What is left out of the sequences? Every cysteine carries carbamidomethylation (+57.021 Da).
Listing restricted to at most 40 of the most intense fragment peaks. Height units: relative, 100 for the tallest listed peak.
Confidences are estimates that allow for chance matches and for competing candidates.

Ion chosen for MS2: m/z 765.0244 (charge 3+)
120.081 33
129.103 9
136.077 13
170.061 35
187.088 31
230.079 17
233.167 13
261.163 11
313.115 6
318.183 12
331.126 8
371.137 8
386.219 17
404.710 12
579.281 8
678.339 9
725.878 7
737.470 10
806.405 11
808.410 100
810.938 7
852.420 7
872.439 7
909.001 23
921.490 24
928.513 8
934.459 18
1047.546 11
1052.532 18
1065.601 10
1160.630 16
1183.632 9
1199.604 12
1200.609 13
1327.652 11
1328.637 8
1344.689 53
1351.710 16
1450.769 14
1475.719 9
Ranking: {"DNTCVVEFQ(deam)FMLPTSHPNR": 0.90}
Elemental formula: C99H149N27O32S2
Calculated mass: 2292.0303 Da
Precursor error: +9.2 ppm
Protein's organism: Homo sapiens
Observed mass: 2292.051 Da
Residues whose order the peaks leave open: D1-N2, C4-V5, V6-E7, P13-H16, P17-R19
Peaks accounted for: F immonium at 120.081, b(2) at 230.079, b(3)-H2O at 313.115, b(3) at 331.126, y(3) at 386.219, y(7)^2 at 404.710, y(7) at 808.410, y(14)^2 at 852.420, y(8) at 921.490, y(9) at 1052.532, y(10) at 1199.604, y(10) 13C at 1200.609, y(11) at 1328.637, y(12) at 1475.719

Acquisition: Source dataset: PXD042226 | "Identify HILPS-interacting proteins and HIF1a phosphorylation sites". The sample was sourced from Homo sapiens. Recorded for this sample: material: RNA pull-down eluate; treatment: bait: biotinylated antisense HILPS RNA (control). Proteins were cut into peptides with trypsin. The fragmentation method was HCD, and the measurements were made on Q Exactive.